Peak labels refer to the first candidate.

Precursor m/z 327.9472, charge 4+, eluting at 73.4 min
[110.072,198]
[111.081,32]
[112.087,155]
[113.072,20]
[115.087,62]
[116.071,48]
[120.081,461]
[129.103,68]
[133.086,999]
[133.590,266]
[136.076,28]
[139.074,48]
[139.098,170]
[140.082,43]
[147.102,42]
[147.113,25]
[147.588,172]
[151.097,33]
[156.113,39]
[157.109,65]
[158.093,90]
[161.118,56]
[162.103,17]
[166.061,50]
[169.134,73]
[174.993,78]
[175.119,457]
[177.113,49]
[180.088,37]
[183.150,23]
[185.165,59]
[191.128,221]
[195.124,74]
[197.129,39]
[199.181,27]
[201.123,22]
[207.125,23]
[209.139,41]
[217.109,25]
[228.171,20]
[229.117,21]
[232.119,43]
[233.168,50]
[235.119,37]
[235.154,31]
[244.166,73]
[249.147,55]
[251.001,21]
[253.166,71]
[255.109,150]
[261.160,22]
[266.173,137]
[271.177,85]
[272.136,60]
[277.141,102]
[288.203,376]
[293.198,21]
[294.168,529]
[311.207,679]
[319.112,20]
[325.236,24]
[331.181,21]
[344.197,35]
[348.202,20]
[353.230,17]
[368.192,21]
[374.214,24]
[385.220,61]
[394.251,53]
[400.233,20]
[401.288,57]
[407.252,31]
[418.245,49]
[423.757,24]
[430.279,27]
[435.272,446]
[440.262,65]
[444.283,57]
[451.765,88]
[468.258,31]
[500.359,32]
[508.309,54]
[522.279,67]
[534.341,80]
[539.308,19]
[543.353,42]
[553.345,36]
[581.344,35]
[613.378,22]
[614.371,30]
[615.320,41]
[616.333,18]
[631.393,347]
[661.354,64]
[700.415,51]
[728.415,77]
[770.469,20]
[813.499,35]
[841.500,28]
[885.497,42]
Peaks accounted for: 175.12 -> y1, 288.20 -> y2, 435.27 -> y3, 534.34 -> y4, 631.39 -> y5, 394.25 -> y6^2, 451.77 -> y7^2, 508.31 -> y8^2, 294.17 -> b2, 147.59 -> b2^2, 407.25 -> b3, 522.28 -> b4, 157.11 -> y1-18, 158.09 -> y1-17, 271.18 -> y2-17, 418.25 -> y3-17, 614.37 -> y5-17, 770.47 -> y6-17, 885.50 -> y7-17, 277.14 -> b2-17, 139.07 -> b2-17^2, 195.12 -> b3-18^2, 661.35 -> b5-17, 331.18 -> b5-17^2, 266.17 -> a2, 169.13 -> int(PV-28), 197.13 -> int(PV), 201.12 -> int(LD-28), 229.12 -> int(LD), 261.16 -> int(FL), 272.14 -> int(DR), 344.20 -> int(PVF), 353.23 -> int(RPV), 385.22 -> int(LDR), 468.26 -> int(DRPV), 110.07 -> imm(H), 112.09 -> imm(R-17), 120.08 -> imm(F)
Leading candidate: RHLDRPVFLR
Assignment confidence: 0.99
Other possibilities: none found
Molecular formula: C59H97N21O13
Theoretical neutral mass: 1307.7575 Da
Precursor error: +1.7 ppm
Matched intensity: 51%
Cleavages seen: 8 of 9
Protein match: Parafibromin (CDC73, Q6P1J9)
Residues: 504-513
Observed mass: 1307.760 Da
Order not shown by the fragments: R1-H2

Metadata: Source organism: Homo sapiens. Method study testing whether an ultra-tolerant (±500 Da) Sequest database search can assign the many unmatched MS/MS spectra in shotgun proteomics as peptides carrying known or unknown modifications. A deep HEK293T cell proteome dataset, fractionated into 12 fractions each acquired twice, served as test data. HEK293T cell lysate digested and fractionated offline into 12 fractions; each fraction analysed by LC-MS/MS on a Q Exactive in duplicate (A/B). Sample details: strain: HEK293T; material: cells; method: Q Exactive, data-dependent MS/MS. Proteins were proteolysed with trypsin. Fragmentation mode: HCD.